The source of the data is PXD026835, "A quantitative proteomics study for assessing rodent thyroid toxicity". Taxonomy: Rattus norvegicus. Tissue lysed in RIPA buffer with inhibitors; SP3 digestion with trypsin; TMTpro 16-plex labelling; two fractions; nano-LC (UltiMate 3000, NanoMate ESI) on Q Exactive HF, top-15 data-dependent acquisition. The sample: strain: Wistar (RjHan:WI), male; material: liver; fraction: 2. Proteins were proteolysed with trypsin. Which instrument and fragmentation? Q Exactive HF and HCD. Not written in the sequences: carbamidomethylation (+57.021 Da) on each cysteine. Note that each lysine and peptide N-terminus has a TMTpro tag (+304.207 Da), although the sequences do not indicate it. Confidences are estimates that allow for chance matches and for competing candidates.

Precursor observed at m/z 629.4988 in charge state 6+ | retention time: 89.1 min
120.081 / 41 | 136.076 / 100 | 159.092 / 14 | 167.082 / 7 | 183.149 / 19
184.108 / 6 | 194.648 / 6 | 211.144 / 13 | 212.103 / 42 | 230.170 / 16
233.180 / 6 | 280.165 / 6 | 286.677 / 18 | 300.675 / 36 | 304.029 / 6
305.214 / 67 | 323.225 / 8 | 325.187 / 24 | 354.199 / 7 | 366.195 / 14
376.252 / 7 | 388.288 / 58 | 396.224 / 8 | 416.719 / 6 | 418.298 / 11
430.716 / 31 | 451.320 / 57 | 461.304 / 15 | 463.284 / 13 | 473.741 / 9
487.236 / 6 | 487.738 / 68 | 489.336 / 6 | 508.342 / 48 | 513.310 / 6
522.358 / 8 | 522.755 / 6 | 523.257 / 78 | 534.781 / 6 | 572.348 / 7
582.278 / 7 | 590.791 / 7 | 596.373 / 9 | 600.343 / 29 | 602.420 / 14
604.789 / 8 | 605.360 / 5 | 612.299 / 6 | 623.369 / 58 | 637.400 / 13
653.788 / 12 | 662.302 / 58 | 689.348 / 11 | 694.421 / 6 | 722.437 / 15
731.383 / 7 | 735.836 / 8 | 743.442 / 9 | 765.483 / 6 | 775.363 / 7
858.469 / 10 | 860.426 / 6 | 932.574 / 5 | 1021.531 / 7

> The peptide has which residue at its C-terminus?
The residue is lysine (K).

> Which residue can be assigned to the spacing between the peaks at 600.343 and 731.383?
Observed 131.040, residue mass 131.040, matched to methionine (M).

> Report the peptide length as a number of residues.
Length: 25 residues.

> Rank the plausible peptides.
GTHMENAYDFYKPNLASEYPLVDGK
Assignment confidence: 99%
Other candidates: none in contention

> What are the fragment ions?
mz,ion
136.076,immonium Y
523.257,b7++
487.738,b6++
305.214,cleaved tag
623.369,y3
662.302,b9++
451.320,y1
508.342,y2
212.103,int(PN)
120.081,immonium F
300.675,b3++
430.716,b5++
600.343,b3
325.187,int(PNL)
183.149,int(PL-CO)
722.437,y4
366.195,b4++
211.144,int(PL)
463.284,b2
653.788,b9-NH3++
689.348,b12+++
858.469,int(DFYK)
596.373,int(YK)
743.442,int(FYK)
735.836,b10++
604.789,b8++
396.224,int(PNLA)
731.383,b4
572.348,a3
860.426,b5
184.108,int(PN-CO)
612.299,int(PNLASE)
932.574,y6
605.360,y3-H2O